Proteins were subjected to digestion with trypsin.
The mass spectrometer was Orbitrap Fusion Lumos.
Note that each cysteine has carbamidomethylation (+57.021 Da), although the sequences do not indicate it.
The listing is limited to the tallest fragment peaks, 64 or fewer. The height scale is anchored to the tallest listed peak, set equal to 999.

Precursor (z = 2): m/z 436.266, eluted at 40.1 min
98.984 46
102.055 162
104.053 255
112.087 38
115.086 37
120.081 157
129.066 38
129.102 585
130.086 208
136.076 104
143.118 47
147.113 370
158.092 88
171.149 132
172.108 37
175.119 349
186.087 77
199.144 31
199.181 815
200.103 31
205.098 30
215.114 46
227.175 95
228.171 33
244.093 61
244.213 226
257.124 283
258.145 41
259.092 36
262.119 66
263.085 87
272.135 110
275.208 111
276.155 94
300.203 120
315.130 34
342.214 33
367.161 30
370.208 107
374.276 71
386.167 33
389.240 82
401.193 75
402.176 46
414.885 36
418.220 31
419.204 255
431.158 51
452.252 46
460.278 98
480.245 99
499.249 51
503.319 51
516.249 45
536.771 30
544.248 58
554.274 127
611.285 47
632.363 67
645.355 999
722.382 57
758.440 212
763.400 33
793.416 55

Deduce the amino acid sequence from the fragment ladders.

Precursor: m/z 436.266; charge: 2+; neutral mass: 870.517 Da.

y series, reading in from the C-terminus, initial value water plus a proton (19.018):
y1 147.113: +128.095 = K
y2 276.155: +129.042 = E
y3 389.240: +113.085 = L/I
y4 460.278: +71.038 = A
y6 645.355: +185.077 = a gap that fits A + N, or G + Q (order open)
y7 758.440: +113.085 = L/I
From the end of the y ladder to the whole peptide (MH+): 113.08 = L/I

Sequence with mass gaps: LL(185.077 Da)ALEK. Read L as L or I.

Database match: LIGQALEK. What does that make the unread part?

185.077: GQ, 185.080 by calculation
Total: 870.517 Da calculated, 870.517 Da from the precursor.

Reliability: 99%
Labelled peaks: 147.11 is y1, 276.16 is y2, 389.24 is y3, 460.28 is y4, 645.36 is y6, 758.44 is y7, 227.18 is b2, 129.10 is y1-H2O, 130.09 is y1-NH3, 258.15 is y2-H2O, 199.18 is a2, 257.12 is internal GQA, 370.21 is internal IGQA, 102.06 is imm. E
Probably co-isolated: M[+15.9949]PEGLMEEVKK/3 at m/z 436.22, with 275.21 is y2, 374.28 is y3, 431.16 is b4, 503.32 is y4, 632.36 is y5, 763.40 is y6